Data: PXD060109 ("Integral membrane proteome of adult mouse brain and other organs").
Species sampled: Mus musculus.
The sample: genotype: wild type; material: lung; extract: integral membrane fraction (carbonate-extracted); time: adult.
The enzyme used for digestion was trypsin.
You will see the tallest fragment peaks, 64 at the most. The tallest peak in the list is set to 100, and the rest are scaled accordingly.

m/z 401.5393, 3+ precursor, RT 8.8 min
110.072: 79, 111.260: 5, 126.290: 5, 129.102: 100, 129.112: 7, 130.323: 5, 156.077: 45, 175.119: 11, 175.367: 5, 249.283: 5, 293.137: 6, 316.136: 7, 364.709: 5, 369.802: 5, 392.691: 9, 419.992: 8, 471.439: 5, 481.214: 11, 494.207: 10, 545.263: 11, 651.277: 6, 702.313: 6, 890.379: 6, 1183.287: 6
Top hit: IKASTAHSNHH
Est. probability: 99%
Modifications: none | Molecular formula: C50H79N19O16 | Calculated monoisotopic mass: 1201.5952 Da | Matched intensity: 49% | Backbone bonds with an ion: 8 of 10 | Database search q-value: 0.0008 | Protein: Choline/ethanolaminephosphotransferase 1 (Cept1, Q8BGS7) | Neutral mass: 1201.596 Da
Fragment ions:
- 110.072: imm(H)
- 156.077: y(1)
- 293.137: y(2)
- 316.136: y(5)++
- 481.214: y(9)++
- 494.207: y(4)
- 545.263: y(10)++
- 702.313: y(6)
- 890.379: y(8)